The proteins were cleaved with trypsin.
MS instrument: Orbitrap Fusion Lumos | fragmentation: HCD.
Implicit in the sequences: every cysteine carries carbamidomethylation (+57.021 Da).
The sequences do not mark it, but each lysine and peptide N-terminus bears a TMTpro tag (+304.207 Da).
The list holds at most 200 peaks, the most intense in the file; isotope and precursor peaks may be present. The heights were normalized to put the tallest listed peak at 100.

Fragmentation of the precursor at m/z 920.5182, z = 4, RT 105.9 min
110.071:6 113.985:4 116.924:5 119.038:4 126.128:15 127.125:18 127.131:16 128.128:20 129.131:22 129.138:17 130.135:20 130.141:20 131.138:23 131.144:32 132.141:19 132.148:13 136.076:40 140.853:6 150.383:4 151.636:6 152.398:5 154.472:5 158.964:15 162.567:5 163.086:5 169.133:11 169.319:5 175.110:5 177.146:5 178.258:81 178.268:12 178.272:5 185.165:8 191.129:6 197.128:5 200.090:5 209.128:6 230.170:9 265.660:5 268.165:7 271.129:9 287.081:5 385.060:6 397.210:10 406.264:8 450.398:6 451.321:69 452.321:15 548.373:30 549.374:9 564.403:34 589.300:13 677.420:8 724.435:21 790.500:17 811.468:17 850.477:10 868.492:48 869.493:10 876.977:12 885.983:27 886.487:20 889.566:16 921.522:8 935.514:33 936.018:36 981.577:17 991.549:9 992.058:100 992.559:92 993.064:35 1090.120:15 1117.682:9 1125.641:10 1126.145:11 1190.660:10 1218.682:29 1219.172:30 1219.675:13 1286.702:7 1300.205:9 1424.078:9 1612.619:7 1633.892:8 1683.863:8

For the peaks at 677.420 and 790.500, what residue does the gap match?
The spacing of 113.080 matches leucine or isoleucine (L/I), whose residue mass is 113.084.

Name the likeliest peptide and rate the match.
TLTGIVIDSGDGVTHVIPVAEGYVIGSCIK - very strong, 99%

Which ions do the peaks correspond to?
110.071 → immonium H
126.128 → reporter ion
127.125 → reporter ion
127.131 → reporter ion
128.128 → reporter ion
129.131 → reporter ion
129.138 → reporter ion
130.135 → reporter ion
130.141 → reporter ion
131.138 → reporter ion
131.144 → reporter ion
132.141 → reporter ion
132.148 → reporter ion
136.076 → immonium Y
169.133 → int(PV-CO)
197.128 → int(PV)
268.165 → int(PVA)
397.210 → int(PVAE)
406.264 → b1
451.321 → y1
452.321 → y1 M+1
564.403 → y2
677.420 → b4
724.435 → y3
790.500 → b5
811.468 → y4
850.477 → y5-H2O
868.492 → y5
869.493 → y5 M+1
876.977 → b15-H2O++
885.983 → b15++
886.487 → b15++ M+1
889.566 → b6
935.514 → b16++
936.018 → b16++ M+1
981.577 → y6
992.058 → b17++
992.559 → b17++ M+1
993.064 → b17++ M+2
1090.120 → b19++
1117.682 → b8
1125.641 → b20++
1126.145 → b20++ M+1
1218.682 → b22++
1300.205 → b23++
1633.892 → b14

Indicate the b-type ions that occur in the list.
b1, b4, b5, b6, b8, b14, b15, b16, b17, b19, b20, b22 and b23.

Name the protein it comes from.
Actin-related protein 3B (Actr3b, Q641P0), residues 162 to 191.

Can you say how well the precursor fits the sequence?
Calc. m/z 920.5123, error +6.5 ppm.